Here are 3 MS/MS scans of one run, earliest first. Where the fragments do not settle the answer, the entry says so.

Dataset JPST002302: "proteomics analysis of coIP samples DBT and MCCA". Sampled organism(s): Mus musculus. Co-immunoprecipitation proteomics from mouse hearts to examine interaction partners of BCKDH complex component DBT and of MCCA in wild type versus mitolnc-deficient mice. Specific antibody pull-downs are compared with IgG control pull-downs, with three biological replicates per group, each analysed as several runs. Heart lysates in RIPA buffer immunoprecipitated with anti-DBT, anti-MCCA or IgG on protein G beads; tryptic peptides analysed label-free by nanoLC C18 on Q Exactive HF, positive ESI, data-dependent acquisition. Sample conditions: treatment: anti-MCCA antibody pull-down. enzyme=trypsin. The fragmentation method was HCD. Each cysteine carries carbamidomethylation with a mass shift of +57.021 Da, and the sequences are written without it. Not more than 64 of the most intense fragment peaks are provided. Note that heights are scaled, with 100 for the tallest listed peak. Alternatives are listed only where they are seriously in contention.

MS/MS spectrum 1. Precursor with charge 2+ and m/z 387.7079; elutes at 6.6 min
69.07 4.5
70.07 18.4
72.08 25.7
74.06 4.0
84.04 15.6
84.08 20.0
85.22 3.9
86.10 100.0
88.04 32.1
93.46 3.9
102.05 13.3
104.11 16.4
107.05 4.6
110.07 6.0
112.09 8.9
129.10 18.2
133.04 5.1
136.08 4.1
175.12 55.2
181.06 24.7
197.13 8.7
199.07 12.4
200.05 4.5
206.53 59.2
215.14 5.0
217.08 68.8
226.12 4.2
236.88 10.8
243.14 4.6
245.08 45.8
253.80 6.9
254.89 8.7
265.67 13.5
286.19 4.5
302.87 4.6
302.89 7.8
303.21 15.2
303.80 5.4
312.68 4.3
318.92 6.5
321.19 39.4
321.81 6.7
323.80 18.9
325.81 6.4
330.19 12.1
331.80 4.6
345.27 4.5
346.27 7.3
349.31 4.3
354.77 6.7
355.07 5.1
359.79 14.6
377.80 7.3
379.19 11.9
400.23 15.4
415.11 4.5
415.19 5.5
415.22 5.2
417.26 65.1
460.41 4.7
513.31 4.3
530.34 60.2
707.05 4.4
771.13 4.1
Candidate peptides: no reliable match

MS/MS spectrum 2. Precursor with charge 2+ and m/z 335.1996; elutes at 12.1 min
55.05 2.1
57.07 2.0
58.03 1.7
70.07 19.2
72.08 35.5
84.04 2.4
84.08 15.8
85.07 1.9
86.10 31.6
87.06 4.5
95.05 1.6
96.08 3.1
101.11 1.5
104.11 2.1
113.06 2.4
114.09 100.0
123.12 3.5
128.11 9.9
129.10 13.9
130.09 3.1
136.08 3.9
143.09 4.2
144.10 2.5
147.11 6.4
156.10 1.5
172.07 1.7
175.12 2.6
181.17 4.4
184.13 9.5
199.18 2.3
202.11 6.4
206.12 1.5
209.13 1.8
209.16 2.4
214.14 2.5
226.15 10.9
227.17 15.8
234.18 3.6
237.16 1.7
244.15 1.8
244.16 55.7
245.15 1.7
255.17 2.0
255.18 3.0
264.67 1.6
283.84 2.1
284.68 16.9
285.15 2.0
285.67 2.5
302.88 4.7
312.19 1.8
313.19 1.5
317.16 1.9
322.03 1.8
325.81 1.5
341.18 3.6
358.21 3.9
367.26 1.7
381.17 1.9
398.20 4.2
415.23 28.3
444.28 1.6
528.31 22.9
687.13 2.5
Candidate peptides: not identified

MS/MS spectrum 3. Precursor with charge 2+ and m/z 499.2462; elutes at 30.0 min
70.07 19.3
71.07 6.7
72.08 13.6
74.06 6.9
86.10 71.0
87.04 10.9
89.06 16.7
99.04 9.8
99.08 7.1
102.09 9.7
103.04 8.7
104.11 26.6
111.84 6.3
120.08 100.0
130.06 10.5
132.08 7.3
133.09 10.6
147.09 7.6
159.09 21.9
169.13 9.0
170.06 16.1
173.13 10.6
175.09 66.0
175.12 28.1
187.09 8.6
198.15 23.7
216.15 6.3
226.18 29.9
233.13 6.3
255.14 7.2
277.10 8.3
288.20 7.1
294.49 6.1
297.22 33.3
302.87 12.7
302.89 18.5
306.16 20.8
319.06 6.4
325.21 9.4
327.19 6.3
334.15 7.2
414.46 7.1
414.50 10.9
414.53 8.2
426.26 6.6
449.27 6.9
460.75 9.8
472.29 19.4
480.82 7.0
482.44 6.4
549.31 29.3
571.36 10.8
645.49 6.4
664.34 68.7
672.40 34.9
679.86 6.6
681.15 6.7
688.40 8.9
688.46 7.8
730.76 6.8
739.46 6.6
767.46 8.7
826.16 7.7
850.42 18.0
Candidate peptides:
1. FWDNFLR: strong, 85%
Modified residues: none; Calculated monoisotopic mass: 996.4818 Da; Matched intensity: 36%
Peak identities: 175.12 (y1); 288.20 (y2); 549.31 (y4); 664.34 (y5); 850.42 (y6); 334.15 (b2); 306.16 (a2); 86.10 (immonium L/I); 120.08 (immonium F); 159.09 (immonium W)